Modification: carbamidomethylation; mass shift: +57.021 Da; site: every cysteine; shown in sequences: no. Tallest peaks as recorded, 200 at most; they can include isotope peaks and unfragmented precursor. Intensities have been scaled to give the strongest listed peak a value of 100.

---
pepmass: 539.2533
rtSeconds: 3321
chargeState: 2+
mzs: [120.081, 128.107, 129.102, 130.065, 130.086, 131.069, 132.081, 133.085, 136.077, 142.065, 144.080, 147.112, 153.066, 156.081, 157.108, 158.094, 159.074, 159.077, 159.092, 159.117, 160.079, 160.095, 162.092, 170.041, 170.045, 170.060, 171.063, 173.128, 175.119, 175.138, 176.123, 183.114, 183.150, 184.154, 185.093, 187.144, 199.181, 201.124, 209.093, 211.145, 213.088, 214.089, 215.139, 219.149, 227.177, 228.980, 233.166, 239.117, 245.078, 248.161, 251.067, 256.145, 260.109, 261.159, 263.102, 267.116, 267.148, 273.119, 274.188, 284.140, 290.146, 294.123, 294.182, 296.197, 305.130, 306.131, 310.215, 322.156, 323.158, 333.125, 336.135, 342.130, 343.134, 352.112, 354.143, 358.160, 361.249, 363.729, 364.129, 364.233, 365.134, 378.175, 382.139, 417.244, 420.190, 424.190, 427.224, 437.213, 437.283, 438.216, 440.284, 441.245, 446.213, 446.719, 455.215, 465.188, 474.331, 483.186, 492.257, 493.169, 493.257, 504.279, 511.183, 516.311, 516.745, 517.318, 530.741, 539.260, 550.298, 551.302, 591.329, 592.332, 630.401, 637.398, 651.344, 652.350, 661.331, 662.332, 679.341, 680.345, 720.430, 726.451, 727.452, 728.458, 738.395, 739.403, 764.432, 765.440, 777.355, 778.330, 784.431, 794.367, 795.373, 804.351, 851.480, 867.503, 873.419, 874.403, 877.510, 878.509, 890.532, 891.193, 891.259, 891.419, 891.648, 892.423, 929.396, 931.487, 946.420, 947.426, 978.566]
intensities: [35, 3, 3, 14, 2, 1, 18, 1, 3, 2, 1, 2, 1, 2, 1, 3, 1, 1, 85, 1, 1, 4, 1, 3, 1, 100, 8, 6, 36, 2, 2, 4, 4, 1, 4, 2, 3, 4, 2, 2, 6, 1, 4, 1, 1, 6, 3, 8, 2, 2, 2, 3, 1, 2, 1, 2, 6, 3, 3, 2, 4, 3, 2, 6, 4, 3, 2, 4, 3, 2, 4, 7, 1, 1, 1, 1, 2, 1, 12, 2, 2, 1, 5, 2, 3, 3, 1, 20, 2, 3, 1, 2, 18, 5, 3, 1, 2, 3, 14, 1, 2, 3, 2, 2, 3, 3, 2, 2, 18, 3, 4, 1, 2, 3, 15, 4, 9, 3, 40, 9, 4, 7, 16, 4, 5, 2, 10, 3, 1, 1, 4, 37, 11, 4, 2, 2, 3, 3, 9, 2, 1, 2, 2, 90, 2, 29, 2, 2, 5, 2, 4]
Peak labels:
* 120.081 = imm F
* 157.108 = y(1)-H2O
* 158.094 = y(1)-NH3
* 159.092 = imm W
* 160.095 = imm W iso1
* 175.119 = y(1)
* 176.123 = y(1) iso1
* 185.093 = int. PD-CO
* 213.088 = int. PD
* 214.089 = int. PD iso1
* 233.166 = int. LF-CO
* 245.078 = int. DE
* 256.145 = a(2)
* 261.159 = int. LF
* 263.102 = int. FD
* 273.119 = y(2)-NH3
* 284.140 = b(2)
* 290.146 = y(2)
* 342.130 = int. PDE
* 343.134 = int. PDE iso1
* 358.160 = int. DEL
* 420.190 = y(3)-NH3
* 437.213 = y(3)
* 438.216 = y(3) iso1
* 446.213 = y(7)++
* 446.719 = y(7)++ iso1
* 455.215 = int. PDEL
* 530.741 = precursor-NH3++
* 550.298 = y(4)
* 551.302 = y(4) iso1
* 661.331 = y(5)-H2O
* 662.332 = y(5)-H2O iso1
* 679.341 = y(5)
* 680.345 = y(5) iso1
* 794.367 = y(6)
* 795.373 = y(6) iso1
* 873.419 = y(7)-H2O
* 874.403 = y(7)-NH3
* 891.419 = y(7)
* 892.423 = y(7) iso1
Best match: WPDELFDR
Conf.: firm, 99%
Also possible: -
Modifications: none; Theoretical neutral mass: 1076.4927 Da; Precursor error: -0.6 ppm; Explained intensity: 52%; Backbone bonds with an ion: 7 of 7; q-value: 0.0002; Neutral mass: 1076.492 Da
Likely also present: VTLLFTEVR/2 at m/z 539.32, with b(2) 201.124, y(2) 274.188, y(4) 504.279, y(5) 651.344, y(6) 764.432, y(7) 877.510, y(8) 978.566

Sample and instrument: Conditions of this sample: organism: Metallosphaera javensis; material: whole cells; treatment: none (host monoculture). Peptides were generated by digestion with trypsin. How were the spectra acquired? On Orbitrap Exploris 480, using HCD.